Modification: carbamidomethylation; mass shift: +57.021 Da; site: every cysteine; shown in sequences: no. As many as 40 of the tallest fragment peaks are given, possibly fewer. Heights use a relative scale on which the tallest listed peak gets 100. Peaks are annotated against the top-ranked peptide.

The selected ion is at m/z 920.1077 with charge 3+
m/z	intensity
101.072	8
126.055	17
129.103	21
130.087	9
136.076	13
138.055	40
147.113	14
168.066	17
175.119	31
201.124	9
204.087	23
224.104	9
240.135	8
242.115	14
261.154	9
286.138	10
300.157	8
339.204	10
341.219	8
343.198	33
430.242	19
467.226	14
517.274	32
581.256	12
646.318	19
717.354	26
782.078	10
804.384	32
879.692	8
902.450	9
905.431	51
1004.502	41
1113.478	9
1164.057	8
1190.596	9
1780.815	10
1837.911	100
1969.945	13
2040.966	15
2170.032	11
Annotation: -
Hits: not identified

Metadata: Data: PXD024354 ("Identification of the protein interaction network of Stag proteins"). Source organism: Homo sapiens. Sample details: strain: HCT116 RAD21-mAID-mClover OsTIR1; material: chromatin-bound protein immunoprecipitate. Enzyme used for proteolysis: trypsin. Tandem mass spectra were obtained on Q Exactive. Where isotope peaks gave a fragment's charge, it was converted to its singly charged m/z.